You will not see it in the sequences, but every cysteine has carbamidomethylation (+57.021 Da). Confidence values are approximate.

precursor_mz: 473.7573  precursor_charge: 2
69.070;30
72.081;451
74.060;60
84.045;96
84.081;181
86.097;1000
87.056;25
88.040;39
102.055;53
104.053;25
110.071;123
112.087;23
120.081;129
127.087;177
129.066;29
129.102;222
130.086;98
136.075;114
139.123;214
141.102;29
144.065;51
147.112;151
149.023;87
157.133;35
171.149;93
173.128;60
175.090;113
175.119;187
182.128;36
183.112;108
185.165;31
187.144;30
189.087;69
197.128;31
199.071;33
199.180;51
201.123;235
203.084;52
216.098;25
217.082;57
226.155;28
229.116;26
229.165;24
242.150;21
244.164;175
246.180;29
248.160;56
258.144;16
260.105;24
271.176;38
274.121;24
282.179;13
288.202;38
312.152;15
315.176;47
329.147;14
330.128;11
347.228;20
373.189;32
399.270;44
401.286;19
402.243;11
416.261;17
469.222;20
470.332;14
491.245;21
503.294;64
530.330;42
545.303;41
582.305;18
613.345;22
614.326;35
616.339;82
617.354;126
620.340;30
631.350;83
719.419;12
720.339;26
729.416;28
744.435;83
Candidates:
1. AMLQTNIR: 90%
PTMs: none; Monoisotopic mass: 945.5066 Da; Matched intensity: 32%; Cleavages seen: 6 of 7; Protein match: Clathrin heavy chain (A0A3Q0KQD5); Protein positions: 670-677; Protein's organism: Schistosoma mansoni
Assigned peaks: 74.060 = Imm-T, 84.045 = Imm-Q-NH3, 86.097 = Imm-L/I, 87.056 = Imm-N, 104.053 = Imm-M, 112.087 = Imm-R-NH3, 175.090 = a2, 175.119 = y1, 203.084 = b2, 271.176 = y2-NH3, 288.202 = y2, 373.189 = internal MLQ, 402.243 = y3, 503.294 = y4, 613.345 = y5-H2O, 614.326 = y5-NH3, 631.350 = y5, 744.435 = y6

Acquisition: Sample species: Schistosoma mansoni. Sample details: material: male posterior third (back end); time: adult, 45 days after mouse infection; sex: male. The proteins were cleaved with trypsin.